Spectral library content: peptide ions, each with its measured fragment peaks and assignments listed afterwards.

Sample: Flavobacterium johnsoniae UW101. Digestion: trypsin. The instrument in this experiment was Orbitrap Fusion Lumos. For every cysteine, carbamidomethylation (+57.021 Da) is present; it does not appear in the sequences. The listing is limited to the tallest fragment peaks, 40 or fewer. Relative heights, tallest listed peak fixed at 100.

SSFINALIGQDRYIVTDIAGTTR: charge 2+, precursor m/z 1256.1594
- MZ: 158.091; height: 4; id: y1-17
- MZ: 175.118; height: 19; id: y1
- MZ: 259.139; height: 6; id: y2-17
- MZ: 299.171; height: 4; id: int(INA)
- MZ: 304.128; height: 18; id: b3-18
- MZ: 322.138; height: 7; id: b3
- MZ: 450.581; height: 4
- MZ: 505.272; height: 7; id: y5
- MZ: 585.265; height: 4
- MZ: 602.291; height: 5; id: b6-18
- MZ: 603.281; height: 5
- MZ: 618.355; height: 100; id: y6
- MZ: 620.301; height: 13; id: b6
- MZ: 683.375; height: 41; id: y12^2
- MZ: 715.372; height: 7; id: b7-18
- MZ: 716.354; height: 9; id: b7-17
- MZ: 733.382; height: 14; id: b7
- MZ: 748.398; height: 5
- MZ: 834.428; height: 7; id: y8
- MZ: 933.493; height: 6; id: y9
- MZ: 982.028; height: 9; id: y18^2
- MZ: 1039.053; height: 4; id: y19^2
- MZ: 1169.118; height: 5
- MZ: 1209.640; height: 16; id: y11
- MZ: 1232.651; height: 4
- MZ: 1234.146; height: 23
- MZ: 1238.663; height: 5
- MZ: 1239.142; height: 7
- MZ: 1241.158; height: 8
- MZ: 1247.154; height: 37; id: parent-18^2
- MZ: 1302.676; height: 6; id: b12
- MZ: 1365.738; height: 11; id: y12
- MZ: 1459.769; height: 5
- MZ: 1463.739; height: 5; id: y13-17
- MZ: 1624.836; height: 5
- MZ: 1648.822; height: 29; id: y15-17
- MZ: 1761.910; height: 13; id: b16-17
- MZ: 1821.997; height: 6
- MZ: 1874.978; height: 6; id: y17-17
- MZ: 1893.961; height: 73; id: b17
Estimated probability: 0.99

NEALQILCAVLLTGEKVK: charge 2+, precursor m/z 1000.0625
- MZ: 178.219; height: 8
- MZ: 214.154; height: 6; id: int(LQ-28)
- MZ: 216.097; height: 6; id: a2
- MZ: 226.081; height: 10; id: b2-18
- MZ: 242.150; height: 20; id: int(LQ)
- MZ: 244.092; height: 79; id: b2
- MZ: 276.165; height: 5
- MZ: 297.118; height: 7; id: b3-18
- MZ: 298.102; height: 6; id: b3-17
- MZ: 313.186; height: 10; id: int(ALQ)
- MZ: 315.129; height: 100; id: b3
- MZ: 355.234; height: 11; id: int(LQI)
- MZ: 374.275; height: 8; id: y3
- MZ: 411.185; height: 6; id: b4-17
- MZ: 428.214; height: 28; id: b4
- MZ: 444.227; height: 6; id: int(LCAV)
- MZ: 458.241; height: 5; id: int(ILCA)
- MZ: 539.245; height: 6; id: b5-17
- MZ: 556.272; height: 9; id: b5
- MZ: 557.316; height: 6
- MZ: 560.339; height: 17; id: y5
- MZ: 661.386; height: 25; id: y6
- MZ: 669.357; height: 10; id: b6
- MZ: 774.471; height: 21; id: y7
- MZ: 887.556; height: 24; id: y8
- MZ: 911.548; height: 7
- MZ: 986.625; height: 15; id: y9
- MZ: 1057.658; height: 16; id: y10
- MZ: 1072.596; height: 6
- MZ: 1184.663; height: 8
- MZ: 1217.690; height: 43; id: y11
- MZ: 1297.764; height: 7
- MZ: 1330.774; height: 61; id: y12
- MZ: 1443.854; height: 29; id: y13
- MZ: 1445.839; height: 7
- MZ: 1554.904; height: 11
- MZ: 1555.882; height: 6
- MZ: 1571.913; height: 21; id: y14
- MZ: 1685.007; height: 6; id: y15
- MZ: 1686.000; height: 8; id: y15 M+1
Estimated probability: 0.99

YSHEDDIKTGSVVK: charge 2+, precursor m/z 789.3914
- MZ: 136.075; height: 12; id: Imm-Y
- MZ: 147.112; height: 39; id: y1
- MZ: 178.218; height: 11
- MZ: 225.098; height: 18; id: int(SH)
- MZ: 228.170; height: 12; id: y2-18
- MZ: 246.181; height: 48; id: y2
- MZ: 267.108; height: 25; id: int(HE)
- MZ: 352.141; height: 13
- MZ: 354.138; height: 13; id: int(SHE)
- MZ: 370.150; height: 36; id: b3-18
- MZ: 388.161; height: 55; id: b3
- MZ: 455.259; height: 12
- MZ: 473.273; height: 14
- MZ: 489.209; height: 12; id: a4
- MZ: 489.301; height: 21; id: y5
- MZ: 497.163; height: 19; id: int(HEDD)
- MZ: 517.203; height: 22; id: b4
- MZ: 527.760; height: 12
- MZ: 572.341; height: 12; id: y6-18
- MZ: 577.296; height: 11
- MZ: 590.349; height: 32; id: y6
- MZ: 595.819; height: 11; id: y11^2
- MZ: 610.244; height: 17
- MZ: 632.231; height: 16; id: b5
- MZ: 653.310; height: 14
- MZ: 664.346; height: 100; id: y12^2
- MZ: 707.862; height: 34; id: y13^2
- MZ: 708.364; height: 36; id: y13^2 M+1
- MZ: 718.445; height: 35; id: y7
- MZ: 747.257; height: 48; id: b6
- MZ: 771.873; height: 13
- MZ: 780.388; height: 26; id: parent-18^2
- MZ: 831.527; height: 39; id: y8
- MZ: 832.346; height: 13; id: a7
- MZ: 860.339; height: 47; id: b7
- MZ: 946.555; height: 21; id: y9
- MZ: 988.437; height: 16; id: b8
- MZ: 1061.581; height: 69; id: y10
- MZ: 1172.610; height: 18; id: y11-18
- MZ: 1190.625; height: 82; id: y11
Estimated probability: 0.99